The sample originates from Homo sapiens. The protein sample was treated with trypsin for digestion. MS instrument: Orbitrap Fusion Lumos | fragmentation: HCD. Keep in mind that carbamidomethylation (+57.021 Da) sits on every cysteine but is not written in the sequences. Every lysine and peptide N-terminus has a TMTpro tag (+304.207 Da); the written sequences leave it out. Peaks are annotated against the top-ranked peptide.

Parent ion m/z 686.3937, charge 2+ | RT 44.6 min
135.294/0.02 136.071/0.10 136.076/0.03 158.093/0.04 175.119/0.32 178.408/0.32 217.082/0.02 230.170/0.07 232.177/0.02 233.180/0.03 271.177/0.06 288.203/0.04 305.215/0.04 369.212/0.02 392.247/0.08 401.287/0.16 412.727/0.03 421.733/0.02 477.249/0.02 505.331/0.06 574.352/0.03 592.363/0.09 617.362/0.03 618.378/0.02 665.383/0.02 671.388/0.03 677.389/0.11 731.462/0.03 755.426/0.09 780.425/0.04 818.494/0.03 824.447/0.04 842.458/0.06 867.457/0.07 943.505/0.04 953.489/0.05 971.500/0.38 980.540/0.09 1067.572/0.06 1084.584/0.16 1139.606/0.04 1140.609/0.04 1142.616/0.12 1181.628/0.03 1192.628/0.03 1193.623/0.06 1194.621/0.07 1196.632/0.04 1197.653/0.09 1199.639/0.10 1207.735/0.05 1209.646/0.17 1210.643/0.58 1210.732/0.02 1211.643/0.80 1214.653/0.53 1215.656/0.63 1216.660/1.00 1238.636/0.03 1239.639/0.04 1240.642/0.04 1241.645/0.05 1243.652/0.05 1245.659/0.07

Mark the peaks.
136.076 -> Imm-Y, 158.093 -> y1-NH3, 175.119 -> y1, 271.177 -> y2-NH3, 288.203 -> y2, 305.215 -> intact tag, 392.247 -> b1, 401.287 -> y3, 505.331 -> b2, 574.352 -> b3-H2O, 592.363 -> b3, 617.362 -> y5, 677.389 -> p-H2O(2+), 755.426 -> b4, 780.425 -> y6, 824.447 -> b5-H2O, 842.458 -> b5, 867.457 -> y7, 943.505 -> a6, 953.489 -> b6-H2O, 971.500 -> b6, 980.540 -> y8, 1084.584 -> b7

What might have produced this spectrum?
{"SLSYSEILR": "99%"}